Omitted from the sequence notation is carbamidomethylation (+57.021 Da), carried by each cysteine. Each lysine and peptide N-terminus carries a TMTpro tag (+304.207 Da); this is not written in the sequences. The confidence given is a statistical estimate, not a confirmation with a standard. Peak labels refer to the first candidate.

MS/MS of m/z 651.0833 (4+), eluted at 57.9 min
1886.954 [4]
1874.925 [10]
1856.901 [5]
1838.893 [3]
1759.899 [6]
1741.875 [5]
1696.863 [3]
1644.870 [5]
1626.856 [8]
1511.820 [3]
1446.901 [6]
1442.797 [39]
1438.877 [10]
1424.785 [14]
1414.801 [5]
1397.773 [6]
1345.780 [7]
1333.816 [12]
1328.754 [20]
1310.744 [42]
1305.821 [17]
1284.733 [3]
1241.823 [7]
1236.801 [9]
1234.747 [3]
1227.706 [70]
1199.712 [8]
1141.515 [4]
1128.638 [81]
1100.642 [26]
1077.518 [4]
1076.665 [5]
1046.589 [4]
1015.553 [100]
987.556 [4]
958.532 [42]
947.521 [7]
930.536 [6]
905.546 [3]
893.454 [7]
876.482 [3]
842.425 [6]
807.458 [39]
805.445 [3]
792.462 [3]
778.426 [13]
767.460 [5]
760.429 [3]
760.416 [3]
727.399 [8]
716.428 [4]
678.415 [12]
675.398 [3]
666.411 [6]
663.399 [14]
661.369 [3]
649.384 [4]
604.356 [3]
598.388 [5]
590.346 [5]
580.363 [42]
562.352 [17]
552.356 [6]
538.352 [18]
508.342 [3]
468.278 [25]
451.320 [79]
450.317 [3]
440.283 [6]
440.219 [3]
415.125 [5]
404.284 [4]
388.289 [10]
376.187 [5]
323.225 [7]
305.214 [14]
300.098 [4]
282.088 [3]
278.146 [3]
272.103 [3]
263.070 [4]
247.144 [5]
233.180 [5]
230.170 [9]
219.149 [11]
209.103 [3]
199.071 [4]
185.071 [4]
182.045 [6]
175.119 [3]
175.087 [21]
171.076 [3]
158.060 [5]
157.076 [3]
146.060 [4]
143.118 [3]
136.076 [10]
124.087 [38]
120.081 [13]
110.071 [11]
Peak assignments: 451.320 [y1], 580.363 [y2], 727.399 [y3], 842.425 [y4], 468.278 [b1], 678.415 [b3], 807.458 [b4], 1227.706 [b8], 1328.754 [b9], 1442.797 [b10], 1644.870 [b11], 1759.899 [b12], 1874.925 [b13], 562.352 [y2-H2O], 663.399 [y3-CH4SO], 778.426 [y4-CH4SO], 893.454 [y5-CH4SO], 1141.515 [y6-H2O], 1310.744 [b9-H2O], 1424.785 [b10-H2O], 1626.856 [b11-H2O], 1741.875 [b12-H2O], 1856.901 [b13-H2O], 440.283 [a1], 1199.712 [a8], 1414.801 [a10], 263.070 [internal-DM[+15.9949]], 110.071 [immonium H], 136.076 [immonium Y], 305.214 [whole tag]
Sequence: YPIEHGIITNW[+15.9949]DDM[+15.9949]EK
Confidence: 90%
Calculated monoisotopic mass: 2600.3078 Da | Share of listed intensity explained: 46% | Backbone bonds with an ion: 11 of 15 | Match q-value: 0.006 | Order taken from the database: P2-I3, H5-I8

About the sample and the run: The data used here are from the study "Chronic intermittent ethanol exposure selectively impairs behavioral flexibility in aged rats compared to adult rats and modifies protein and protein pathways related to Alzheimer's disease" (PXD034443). The sample originates from Rattus norvegicus. Peptides were generated by digestion with trypsin. Analysis was carried out on Q Exactive HF.